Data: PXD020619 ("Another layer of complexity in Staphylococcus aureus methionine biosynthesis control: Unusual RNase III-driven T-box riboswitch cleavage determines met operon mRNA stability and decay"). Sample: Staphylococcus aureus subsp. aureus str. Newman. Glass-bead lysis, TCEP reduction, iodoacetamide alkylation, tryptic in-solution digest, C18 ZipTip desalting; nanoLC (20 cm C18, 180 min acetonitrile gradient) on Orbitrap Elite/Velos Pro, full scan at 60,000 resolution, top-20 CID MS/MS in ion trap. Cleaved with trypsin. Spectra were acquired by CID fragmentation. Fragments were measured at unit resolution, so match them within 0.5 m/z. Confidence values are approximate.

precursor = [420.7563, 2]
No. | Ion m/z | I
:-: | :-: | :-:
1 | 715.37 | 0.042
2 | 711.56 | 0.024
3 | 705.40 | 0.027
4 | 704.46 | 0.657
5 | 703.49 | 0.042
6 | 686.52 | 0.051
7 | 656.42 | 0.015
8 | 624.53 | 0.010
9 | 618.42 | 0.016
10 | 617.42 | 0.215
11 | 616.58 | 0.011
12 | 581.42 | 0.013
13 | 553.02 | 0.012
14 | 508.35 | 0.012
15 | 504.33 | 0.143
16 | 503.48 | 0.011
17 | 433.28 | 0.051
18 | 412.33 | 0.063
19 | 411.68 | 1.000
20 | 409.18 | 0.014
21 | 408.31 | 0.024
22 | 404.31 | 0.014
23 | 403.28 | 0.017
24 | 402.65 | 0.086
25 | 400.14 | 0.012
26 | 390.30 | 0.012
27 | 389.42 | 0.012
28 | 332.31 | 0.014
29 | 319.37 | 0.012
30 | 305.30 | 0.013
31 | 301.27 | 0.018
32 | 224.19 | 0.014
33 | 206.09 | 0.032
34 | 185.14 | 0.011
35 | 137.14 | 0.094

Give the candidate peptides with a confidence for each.
K[Label:13C(6)15N(2)]SIATFR[Label:13C(6)15N(4)] (prob. 99%)

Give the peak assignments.
precursor-H2O²⁺ 411.68, y6 704.46, y5 617.42, y4 504.33, y3 433.28, y6-H2O 686.52, b2-H2O 206.09, y6 iso1 705.40, b4 408.31, y5 iso1 618.42

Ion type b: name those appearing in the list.
b4.

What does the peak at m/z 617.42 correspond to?
m/z 617.42, ion y5, the last 5 residues (IATFR), charge 1+.